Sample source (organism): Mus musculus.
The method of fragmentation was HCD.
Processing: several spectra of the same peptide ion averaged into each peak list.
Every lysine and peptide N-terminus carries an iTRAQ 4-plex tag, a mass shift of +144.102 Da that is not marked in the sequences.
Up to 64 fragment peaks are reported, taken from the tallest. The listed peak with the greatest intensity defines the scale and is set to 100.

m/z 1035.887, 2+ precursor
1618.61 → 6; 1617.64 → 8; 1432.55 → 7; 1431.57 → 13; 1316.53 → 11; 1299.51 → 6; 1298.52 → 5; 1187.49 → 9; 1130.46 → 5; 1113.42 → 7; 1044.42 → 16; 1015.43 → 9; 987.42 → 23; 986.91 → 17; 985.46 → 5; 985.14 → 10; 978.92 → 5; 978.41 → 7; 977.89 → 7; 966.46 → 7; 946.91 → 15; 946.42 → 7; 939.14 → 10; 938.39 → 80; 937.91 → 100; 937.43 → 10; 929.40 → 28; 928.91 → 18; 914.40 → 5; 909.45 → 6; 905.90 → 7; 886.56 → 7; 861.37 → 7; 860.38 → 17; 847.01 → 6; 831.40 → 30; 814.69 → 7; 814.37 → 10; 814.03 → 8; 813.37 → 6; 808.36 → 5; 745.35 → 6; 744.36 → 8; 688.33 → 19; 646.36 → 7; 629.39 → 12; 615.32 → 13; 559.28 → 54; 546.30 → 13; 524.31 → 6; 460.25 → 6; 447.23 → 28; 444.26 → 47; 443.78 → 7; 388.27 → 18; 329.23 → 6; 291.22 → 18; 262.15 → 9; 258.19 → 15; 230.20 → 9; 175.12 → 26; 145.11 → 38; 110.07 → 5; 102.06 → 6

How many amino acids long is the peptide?
A total of 17 residues.

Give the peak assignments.
102.06 -> imm E, 145.11 -> whole tag, 175.12 -> y1, 230.20 -> a1, 258.19 -> b1, 262.15 -> y2, 329.23 -> b2, 444.26 -> b3, 447.23 -> y4, 546.30 -> y5, 559.28 -> b4, 615.32 -> y6-H3PO4, 688.33 -> b5, 744.36 -> y7-H3PO4, 745.35 -> b6, 831.40 -> y8-H3PO4, 860.38 -> b7, 861.37 -> b7 M+1, 946.42 -> y9-H3PO4, 986.91 -> precursor-H3PO4++, 987.42 -> precursor-H3PO4++ M+1, 1113.42 -> y10-H3PO4

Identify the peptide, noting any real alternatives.
LADDEGDS[+79.9663]DSES[+79.9663]VGQSR, 0.98

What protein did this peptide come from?
Tyrosine-protein kinase BAZ1B (Baz1b, Q9Z277), residues 1457 to 1473.